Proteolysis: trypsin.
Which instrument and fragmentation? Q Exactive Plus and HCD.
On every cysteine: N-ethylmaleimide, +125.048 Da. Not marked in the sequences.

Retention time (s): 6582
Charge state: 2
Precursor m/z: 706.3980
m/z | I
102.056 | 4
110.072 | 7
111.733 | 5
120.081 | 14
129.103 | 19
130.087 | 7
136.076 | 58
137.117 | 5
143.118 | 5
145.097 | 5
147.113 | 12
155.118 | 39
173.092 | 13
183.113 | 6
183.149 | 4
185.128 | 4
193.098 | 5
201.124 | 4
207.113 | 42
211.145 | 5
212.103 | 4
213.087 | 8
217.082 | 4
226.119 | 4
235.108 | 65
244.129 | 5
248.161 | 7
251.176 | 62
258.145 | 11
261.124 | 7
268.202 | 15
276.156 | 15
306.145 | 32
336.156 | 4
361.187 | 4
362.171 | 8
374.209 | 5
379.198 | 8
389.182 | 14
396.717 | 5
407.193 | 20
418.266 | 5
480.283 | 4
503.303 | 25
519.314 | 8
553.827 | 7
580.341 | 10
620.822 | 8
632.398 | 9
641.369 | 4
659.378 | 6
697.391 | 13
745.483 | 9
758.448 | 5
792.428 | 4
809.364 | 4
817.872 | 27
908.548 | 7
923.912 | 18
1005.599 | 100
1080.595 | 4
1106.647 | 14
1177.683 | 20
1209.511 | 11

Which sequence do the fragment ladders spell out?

In neutral form, the 2+ precursor at m/z 706.3980 has a mass of 1410.781 Da.

The y ladder begins at 19.018 (water plus a proton) and is read from the C-terminus:
y1 147.113: +128.095 = K
y2 248.161: +101.048 = T
y4 418.266: +170.105 = possibly A + V, or G + L/I
y5 519.314: +101.048 = T
y6 632.398: +113.084 = L/I
y7 745.483: +113.085 = L/I
y8 908.548: +163.065 = Y
y9 1005.599: +97.051 = P
y10 1106.647: +101.048 = T
y11 1177.683: +71.036 = A
From: last y ion; to: whole peptide (MH+); difference: 234.11 = possibly A + Y, or F + S, or H + P

The b ladder begins at 1.007 (a proton) and is read from the N-terminus:
b2 235.108: +234.101 = possibly A + Y, or F + S, or H + P
b3 306.145: +71.037 = A
b4 407.193: +101.048 = T

These singly charged ions give only part of the sequence: <gap 234.101>ATPYLLT<gap 170.105>TK. Each L may be isoleucine.

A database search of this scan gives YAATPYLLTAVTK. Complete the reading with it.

YA weighs 234.100, for the gap of 234.101.
AV weighs 170.106, for the gap of 170.105.
The whole peptide comes to 1410.776 Da, against 1410.781 measured.

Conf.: confident
Peak assignments:
mz,ion
147.113,y1
248.161,y2
418.266,y4
519.314,y5
632.398,y6
745.483,y7
908.548,y8
1005.599,y9
503.303,y9(2+)
1106.647,y10
553.827,y10(2+)
1177.683,y11
235.108,b2
306.145,b3
407.193,b4
129.103,y1-H2O
130.087,y1-NH3
580.341,y11-H2O(2+)
389.182,b4-H2O
207.113,a2
379.198,a4
697.391,precursor-H2O(2+)
145.097,int AT-CO
173.092,int AT
183.113,int VT-H2O
201.124,int VT
226.119,int AAT-H2O
244.129,int AAT
261.124,int PY
362.171,int TPY
374.209,int PYL
659.378,int PYLLTA
136.076,immonium Y